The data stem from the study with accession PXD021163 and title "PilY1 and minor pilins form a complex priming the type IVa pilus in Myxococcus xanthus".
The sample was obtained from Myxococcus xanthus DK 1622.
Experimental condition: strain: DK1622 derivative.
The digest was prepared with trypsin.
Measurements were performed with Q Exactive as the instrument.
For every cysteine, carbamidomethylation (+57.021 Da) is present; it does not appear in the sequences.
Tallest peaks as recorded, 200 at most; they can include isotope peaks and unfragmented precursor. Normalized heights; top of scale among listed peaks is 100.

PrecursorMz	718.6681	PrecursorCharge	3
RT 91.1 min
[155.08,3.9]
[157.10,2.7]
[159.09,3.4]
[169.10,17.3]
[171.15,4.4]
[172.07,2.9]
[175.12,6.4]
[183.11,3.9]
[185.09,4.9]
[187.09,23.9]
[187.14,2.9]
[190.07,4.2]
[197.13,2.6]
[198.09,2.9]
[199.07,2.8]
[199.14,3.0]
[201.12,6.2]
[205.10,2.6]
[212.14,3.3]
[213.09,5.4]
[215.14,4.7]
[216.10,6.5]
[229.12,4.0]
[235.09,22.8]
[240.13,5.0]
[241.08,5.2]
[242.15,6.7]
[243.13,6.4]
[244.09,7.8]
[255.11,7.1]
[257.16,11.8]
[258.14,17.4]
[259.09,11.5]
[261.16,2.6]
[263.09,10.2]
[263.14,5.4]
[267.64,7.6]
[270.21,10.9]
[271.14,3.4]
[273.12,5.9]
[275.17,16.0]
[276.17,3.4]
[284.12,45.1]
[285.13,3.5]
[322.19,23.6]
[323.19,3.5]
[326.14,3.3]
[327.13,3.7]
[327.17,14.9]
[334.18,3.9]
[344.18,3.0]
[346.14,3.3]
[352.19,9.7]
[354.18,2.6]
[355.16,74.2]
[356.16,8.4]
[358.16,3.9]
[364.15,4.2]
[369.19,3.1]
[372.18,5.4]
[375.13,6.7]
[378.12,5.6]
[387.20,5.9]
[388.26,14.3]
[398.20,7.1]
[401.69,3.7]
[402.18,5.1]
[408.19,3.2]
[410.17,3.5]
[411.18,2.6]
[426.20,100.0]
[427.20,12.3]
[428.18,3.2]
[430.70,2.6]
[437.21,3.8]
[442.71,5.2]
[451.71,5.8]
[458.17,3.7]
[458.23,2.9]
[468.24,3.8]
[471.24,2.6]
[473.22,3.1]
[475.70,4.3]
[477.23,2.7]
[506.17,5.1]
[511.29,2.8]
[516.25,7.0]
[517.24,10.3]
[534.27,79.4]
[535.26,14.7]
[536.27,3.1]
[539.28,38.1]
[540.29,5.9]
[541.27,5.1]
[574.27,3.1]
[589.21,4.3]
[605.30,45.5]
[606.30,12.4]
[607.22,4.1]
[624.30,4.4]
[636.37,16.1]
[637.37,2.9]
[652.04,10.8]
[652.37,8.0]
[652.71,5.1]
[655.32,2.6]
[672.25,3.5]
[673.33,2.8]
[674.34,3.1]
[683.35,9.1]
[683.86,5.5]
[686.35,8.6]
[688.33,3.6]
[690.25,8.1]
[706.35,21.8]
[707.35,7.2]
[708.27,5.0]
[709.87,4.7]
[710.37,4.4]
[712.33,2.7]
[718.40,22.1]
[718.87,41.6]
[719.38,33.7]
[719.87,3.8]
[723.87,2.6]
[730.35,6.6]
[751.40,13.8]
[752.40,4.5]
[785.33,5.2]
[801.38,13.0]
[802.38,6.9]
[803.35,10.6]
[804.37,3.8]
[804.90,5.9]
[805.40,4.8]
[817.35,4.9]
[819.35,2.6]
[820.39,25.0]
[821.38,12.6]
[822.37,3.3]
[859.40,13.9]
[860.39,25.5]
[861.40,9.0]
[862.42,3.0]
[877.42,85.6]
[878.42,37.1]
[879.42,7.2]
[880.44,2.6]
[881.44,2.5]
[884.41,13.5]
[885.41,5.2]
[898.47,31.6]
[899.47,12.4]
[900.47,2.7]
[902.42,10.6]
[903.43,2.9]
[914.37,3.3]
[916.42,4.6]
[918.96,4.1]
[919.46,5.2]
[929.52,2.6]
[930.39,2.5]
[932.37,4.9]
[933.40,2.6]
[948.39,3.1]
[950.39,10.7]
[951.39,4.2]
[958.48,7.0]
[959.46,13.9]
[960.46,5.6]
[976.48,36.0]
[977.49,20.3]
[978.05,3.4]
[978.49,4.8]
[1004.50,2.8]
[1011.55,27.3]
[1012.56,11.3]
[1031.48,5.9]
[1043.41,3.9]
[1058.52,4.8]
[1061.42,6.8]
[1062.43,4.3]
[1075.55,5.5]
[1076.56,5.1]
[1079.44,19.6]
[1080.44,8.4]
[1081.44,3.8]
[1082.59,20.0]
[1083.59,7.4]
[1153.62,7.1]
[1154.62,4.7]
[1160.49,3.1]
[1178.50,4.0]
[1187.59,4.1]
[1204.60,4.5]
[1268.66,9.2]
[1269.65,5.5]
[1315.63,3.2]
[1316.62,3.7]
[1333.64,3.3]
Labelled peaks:
  322.19 y2
  437.21 y3
  534.27 y4
  267.64 y4++
  605.30 y5
  706.35 y6
  820.39 y7
  877.42 y8
  976.48 y9
  1075.55 y10
  1204.60 y11
  1333.64 y12
  723.87 y13++
  263.09 b2
  378.12 b3
  506.17 b5
  607.22 b6
  708.27 b7
  950.39 b9
  1079.44 b10
  1178.50 b11
  517.24 y4-NH3
  401.69 y7-H2O++
  859.40 y8-H2O
  860.39 y8-NH3
  430.70 y8-NH3++
  958.48 y9-H2O
  959.46 y9-NH3
  1058.52 y10-NH3
  1315.63 y12-H2O
  1316.62 y12-NH3
  589.21 b6-H2O
  1061.42 b10-H2O
  1160.49 b11-H2O
  235.09 a2
  244.09 internal DGA
  255.11 internal GNT-H2O
  271.14 internal VGN
  273.12 internal GNT
  284.12 internal APD
  344.18 internal TLE
  358.16 internal EEV
  369.19 internal PDR
  375.13 internal MDGA
  471.24 internal LEEV
  473.22 internal TLEE
  285.13 internal APD 13C
  323.19 y2 13C
  606.30 y5 13C
  707.35 y6 13C
  861.40 y8-NH3 13C
  878.42 y8 13C
  879.42 y8 13C2
  951.39 b9 13C
  960.46 y9-NH3 13C
  977.49 y9 13C
  978.49 y9 13C2
  1062.43 b10-H2O 13C
  1080.44 b10 13C
  1081.44 b10 13C2
Candidate: MMDGATTLEEVVGNTAPDRF, probability 99%
Mods: none
Molecular formula: C90H144N24O33S2
Calculated mass: 2152.9769 Da
Error: +2.6 ppm
Intensity explained: 39%
Bonds covered: 16 of 19
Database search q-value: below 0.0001
From protein: Type IV pilus assembly ATPase PilB (pilB, Q1D098)
Location: 547-566
Observed mass: 2152.982 Da
Order taken from the database: G4-A5, R19-F20